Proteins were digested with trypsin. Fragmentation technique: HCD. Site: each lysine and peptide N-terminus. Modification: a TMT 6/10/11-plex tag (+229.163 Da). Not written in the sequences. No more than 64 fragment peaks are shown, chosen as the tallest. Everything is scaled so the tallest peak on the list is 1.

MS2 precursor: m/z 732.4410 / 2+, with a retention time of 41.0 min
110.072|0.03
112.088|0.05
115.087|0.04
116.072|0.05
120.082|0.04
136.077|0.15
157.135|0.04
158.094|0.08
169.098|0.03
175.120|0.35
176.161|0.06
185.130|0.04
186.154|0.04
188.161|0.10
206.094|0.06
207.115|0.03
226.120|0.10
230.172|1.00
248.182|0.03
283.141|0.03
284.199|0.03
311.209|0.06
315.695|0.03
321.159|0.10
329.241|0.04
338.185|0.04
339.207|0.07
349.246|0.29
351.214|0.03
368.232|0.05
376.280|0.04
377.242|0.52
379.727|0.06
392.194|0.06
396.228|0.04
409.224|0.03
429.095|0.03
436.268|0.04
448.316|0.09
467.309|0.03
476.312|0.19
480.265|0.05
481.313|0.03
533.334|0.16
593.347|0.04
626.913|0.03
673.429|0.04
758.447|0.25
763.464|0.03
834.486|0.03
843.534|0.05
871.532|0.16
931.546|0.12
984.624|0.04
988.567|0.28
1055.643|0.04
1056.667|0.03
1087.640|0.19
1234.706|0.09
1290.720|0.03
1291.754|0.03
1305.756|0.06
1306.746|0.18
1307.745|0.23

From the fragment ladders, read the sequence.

The precursor at m/z 732.4410 with charge 2+ has a neutral mass of 1462.867 Da.

With water plus a proton (19.018) as the starting point, the y ladder from the C-terminus reads:
y1 175.120: +156.102 = R
y2 338.185: +163.065 = Y
y3 409.224: +71.039 = A
y4 480.265: +71.041 = A
y5 593.347: +113.082 = L/I
y(n) 834.486: +241.139 = maybe L/I + Q; order not shown
y(n) 931.546: +97.060 = P
y(n) 988.567: +57.021 = G
y(n) 1087.640: +99.073 = V
Difference between MH+ and the last y ion: 376.23 = F with the terminal +229.16

b ions in order from the N-terminus, measured from a proton (1.007):
b1 377.242: +376.235 = F with the terminal +229.16
b2 476.312: +99.070 = V
b3 533.334: +57.022 = G
b(n) 758.447: +225.113 = maybe P + Q; order not shown
b(n) 871.532: +113.085 = L/I
b(n) 984.624: +113.092 = L/I

Between the cleavages of b 758.447 and y 834.486, by the precursor mass: 128.05 = maybe Q, or A + G; order not shown

From these steps alone: FVGP<gap 128.05>LLAAYR. L = Leu or Ile.

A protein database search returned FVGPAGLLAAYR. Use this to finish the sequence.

128.05 Da is AG, whose residues add up to 128.059.
Its calculated mass is 1462.850 Da, and the precursor gives 1462.867.

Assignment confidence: 99%
Explained peaks: imm(R-NH3) 112.09, imm(F) 120.08, imm(Y) 136.08, internal LA-CO 157.14, y1-NH3 158.09, internal PA 169.10, y1 175.12, internal LA 185.13, internal GPA 226.12, whole tag 230.17, internal GPAG 283.14, internal GLL 284.20, y2-NH3 321.16, y2 338.19, internal PAGL 339.21, a1 349.25, b1 377.24, y3-NH3 392.19, y3 409.22, a2 448.32, b2 476.31, y4 480.27, b3 533.33, y5 593.35, b6 758.45, y8 834.49, a7 843.53, b7 871.53, y9 931.55, b8 984.62, y10 988.57, y11 1087.64